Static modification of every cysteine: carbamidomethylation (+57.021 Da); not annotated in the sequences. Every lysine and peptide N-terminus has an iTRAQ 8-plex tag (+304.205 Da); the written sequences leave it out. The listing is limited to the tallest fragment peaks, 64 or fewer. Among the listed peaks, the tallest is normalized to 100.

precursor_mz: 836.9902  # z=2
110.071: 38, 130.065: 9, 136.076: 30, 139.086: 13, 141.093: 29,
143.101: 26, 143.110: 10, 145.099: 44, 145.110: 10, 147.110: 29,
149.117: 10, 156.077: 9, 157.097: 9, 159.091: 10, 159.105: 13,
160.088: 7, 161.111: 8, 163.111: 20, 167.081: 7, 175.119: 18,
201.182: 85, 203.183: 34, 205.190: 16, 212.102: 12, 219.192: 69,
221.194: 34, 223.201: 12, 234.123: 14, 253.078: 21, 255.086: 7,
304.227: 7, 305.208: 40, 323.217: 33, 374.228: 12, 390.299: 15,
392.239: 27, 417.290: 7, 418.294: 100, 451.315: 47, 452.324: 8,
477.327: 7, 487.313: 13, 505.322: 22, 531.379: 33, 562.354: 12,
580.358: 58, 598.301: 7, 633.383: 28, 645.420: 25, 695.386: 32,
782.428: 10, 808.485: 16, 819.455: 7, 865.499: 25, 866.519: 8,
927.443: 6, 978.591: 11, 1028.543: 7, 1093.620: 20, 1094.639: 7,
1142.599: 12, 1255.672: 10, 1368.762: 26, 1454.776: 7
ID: LINYGLN(deam)EK (almost certain)
Modifications: deamidation on N7 | Chemical formula: C62[13C]14H125N17[15N]2O22 | Precursor error: +0.1 ppm | Share of listed intensity explained: 33% | Backbone bonds with an ion: 8 of 8 | Protein: RRM domain-containing protein (C7M84_008603, A0A3R7SSF9) | Residues: 25-33 | Protein's organism: Penaeus vannamei | Precursor neutral mass: 1671.966 Da
Peaks accounted for:
- 451.315: y(1)
- 580.358: y(2)
- 695.386: y(3)
- 1028.543: y(6)
- 1142.599: y(7)
- 1255.672: y(8)
- 418.294: b(1)
- 531.379: b(2)
- 645.420: b(3)
- 808.485: b(4)
- 865.499: b(5)
- 978.591: b(6)
- 1093.620: b(7)
- 562.354: y(2)-H2O
- 390.299: a(1)
- 136.076: immonium Y

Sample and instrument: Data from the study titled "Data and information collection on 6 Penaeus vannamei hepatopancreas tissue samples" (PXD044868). The sample originates from Penaeus vannamei. Experimental condition: material: hepatopancreas; treatment: white spot syndrome virus infection; time: 12 h post infection. Enzymatic digestion was performed using trypsin. The instrument was Q Exactive HF.